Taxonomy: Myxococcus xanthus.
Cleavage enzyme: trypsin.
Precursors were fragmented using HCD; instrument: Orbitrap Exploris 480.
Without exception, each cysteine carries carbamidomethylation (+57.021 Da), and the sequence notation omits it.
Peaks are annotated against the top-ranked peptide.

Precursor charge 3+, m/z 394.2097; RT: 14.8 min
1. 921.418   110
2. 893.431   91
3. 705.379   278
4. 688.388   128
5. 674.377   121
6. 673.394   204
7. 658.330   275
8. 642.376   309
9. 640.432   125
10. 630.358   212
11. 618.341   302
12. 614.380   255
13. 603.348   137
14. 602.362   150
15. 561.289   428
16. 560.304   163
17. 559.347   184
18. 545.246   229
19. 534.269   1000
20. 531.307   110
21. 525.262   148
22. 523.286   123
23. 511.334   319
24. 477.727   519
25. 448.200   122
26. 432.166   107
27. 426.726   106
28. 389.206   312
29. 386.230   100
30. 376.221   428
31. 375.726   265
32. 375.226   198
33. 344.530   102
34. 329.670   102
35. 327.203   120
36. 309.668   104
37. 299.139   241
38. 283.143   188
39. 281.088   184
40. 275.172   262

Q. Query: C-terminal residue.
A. Lysine [K].

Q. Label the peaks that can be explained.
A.
| m/z | ion |
|---|---|
| 275.17 | y3 |
| 329.67 | b5 2+ |
| 376.22 | y4 |
| 432.17 | int RCD |
| 477.73 | y8 2+ |
| 523.29 | y5 |
| 525.26 | y9-H2O 2+ |
| 534.27 | y9 2+ |
| 545.25 | int LRCD |
| 658.33 | b5 |

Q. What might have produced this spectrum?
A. LLRCDFTGAK
Estimated probability: 99%
Next best: none